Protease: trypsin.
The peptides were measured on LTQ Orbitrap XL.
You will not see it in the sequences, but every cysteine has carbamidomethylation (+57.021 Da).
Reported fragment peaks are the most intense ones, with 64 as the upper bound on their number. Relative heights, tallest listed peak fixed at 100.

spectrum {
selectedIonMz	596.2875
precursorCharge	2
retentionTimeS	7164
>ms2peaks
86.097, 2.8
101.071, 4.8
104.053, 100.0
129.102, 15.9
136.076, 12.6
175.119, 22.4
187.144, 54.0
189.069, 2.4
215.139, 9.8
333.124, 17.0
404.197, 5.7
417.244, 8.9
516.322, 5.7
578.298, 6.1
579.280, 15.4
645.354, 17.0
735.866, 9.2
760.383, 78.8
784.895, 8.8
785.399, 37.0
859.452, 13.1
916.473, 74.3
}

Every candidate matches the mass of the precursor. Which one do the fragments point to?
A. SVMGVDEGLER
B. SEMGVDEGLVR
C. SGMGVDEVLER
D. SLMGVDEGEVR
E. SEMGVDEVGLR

Candidate C: SGMGVDEVLER.

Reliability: 99%
Marked peaks:
86.097 imm(L/I)
104.053 imm(M)
175.119 y1
189.069 internal GM
333.124 b4
417.244 y3
645.354 y5
760.383 y6
859.452 y7
916.473 y8